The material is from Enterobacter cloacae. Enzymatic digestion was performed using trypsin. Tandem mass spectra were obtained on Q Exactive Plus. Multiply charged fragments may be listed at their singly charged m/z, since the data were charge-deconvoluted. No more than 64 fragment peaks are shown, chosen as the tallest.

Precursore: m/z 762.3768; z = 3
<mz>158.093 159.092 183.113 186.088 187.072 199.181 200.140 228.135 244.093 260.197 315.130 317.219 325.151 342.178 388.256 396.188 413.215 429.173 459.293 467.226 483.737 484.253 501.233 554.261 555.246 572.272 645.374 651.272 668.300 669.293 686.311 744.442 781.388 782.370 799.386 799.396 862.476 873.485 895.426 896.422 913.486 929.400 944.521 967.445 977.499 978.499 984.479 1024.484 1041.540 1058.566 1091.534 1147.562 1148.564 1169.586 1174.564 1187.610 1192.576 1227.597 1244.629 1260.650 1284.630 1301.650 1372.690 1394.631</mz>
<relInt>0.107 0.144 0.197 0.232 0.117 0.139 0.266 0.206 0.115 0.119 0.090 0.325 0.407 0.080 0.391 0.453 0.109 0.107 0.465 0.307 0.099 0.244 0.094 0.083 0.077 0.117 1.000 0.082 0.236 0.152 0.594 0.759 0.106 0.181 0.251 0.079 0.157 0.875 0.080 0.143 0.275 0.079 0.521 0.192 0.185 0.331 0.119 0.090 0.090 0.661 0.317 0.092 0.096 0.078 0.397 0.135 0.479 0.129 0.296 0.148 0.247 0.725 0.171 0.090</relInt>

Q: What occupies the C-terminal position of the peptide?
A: The residue is lysine (K).

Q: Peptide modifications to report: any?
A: None.

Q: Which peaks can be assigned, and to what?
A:
y2+	260.197
y3+	317.219
y4+	388.256
y5+	459.293
y6+	645.374
y7+	744.442
y8+	873.485
y9+	944.521
y10+	1058.566
y11+	1187.610
y12+	1244.629
y13+	1301.650
y14+	1372.690
b2+	228.135
b3+	342.178
b4+	413.215
b5+	484.253
b7+	686.311
b8+	799.396
b10+	984.479
y10-NH3+	1041.540
y12-NH3+	1227.597
y13-NH3+	1284.630
b3-NH3+	325.151
b4-NH3+	396.188
b5-NH3+	467.226
b6-NH3+	554.261
b7-H2O+	668.300
b8-H2O+	781.388
b8-NH3+	782.370
b9-H2O+	895.426
b10-NH3+	967.445
b15-H2O+	1394.631
a2+	200.140
int(NA-CO)	158.093
int(NA)	186.088
int(GE)	187.072
int(EN)	244.093
int(ENA)	315.130
imm. W	159.092

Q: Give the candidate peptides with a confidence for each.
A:
1) QVNAASDLNAGGENAEVWAAGLK: very strong, 99%

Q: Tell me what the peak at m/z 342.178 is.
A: At m/z 342.178 the ion is b3+, which denotes the first 3 residues (QVN), charge 1+.

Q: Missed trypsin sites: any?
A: No.

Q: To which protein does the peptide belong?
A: Porin OmpC (ompC, A0A7H8UHN8), residues 216 to 238.